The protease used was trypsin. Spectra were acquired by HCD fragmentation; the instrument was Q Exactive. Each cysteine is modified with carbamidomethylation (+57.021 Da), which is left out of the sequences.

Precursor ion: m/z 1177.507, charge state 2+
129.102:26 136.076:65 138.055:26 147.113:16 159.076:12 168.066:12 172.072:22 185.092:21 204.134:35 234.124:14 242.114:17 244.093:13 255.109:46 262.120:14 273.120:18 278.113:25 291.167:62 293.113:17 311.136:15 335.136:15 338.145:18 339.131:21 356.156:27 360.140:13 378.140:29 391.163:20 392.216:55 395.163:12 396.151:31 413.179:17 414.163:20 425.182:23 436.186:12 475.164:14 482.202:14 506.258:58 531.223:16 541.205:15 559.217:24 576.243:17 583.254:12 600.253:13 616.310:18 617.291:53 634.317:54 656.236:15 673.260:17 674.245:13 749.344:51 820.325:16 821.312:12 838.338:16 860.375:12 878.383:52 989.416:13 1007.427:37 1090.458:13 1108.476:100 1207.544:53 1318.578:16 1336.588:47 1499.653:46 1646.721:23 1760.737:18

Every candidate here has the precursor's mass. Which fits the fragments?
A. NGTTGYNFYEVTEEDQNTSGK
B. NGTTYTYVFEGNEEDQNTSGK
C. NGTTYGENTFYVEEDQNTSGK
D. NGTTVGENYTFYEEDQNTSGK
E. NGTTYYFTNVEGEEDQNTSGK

Option A. Tally of matched b and y ions: 16 for A, 11 for B, 12 for C, 11 for D and 11 for E.

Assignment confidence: firm, 99%
Marked peaks: 147.113: y1+, 204.134: y2+, 291.167: y3+, 392.216: y4+, 506.258: y5+, 634.317: y6+, 749.344: y7+, 878.383: y8+, 1007.427: y9+, 1108.476: y10+, 1207.544: y11+, 1336.588: y12+, 1499.653: y13+, 1646.721: y14+, 172.072: b2+, 273.120: b3+, 129.102: y1-H2O+, 616.310: y6-H2O+, 617.291: y6-NH3+, 860.375: y8-H2O+, 989.416: y9-H2O+, 1090.458: y10-H2O+, 1318.578: y12-H2O+, 255.109: b3-H2O+, 356.156: b4-H2O+, 413.179: b5-H2O+, 414.163: b5-NH3+, 576.243: b6-H2O+, 838.338: b8-NH3+, 159.076: internal GT, 234.124: internal NF-CO, 244.093: internal DQ, 262.120: internal NF, 278.113: internal YN, 293.113: internal YE, 335.136: internal GYN, 360.140: internal TEE, 425.182: internal YNF, 436.186: internal TGYN, 482.202: internal GYNF, 136.076: imm. Y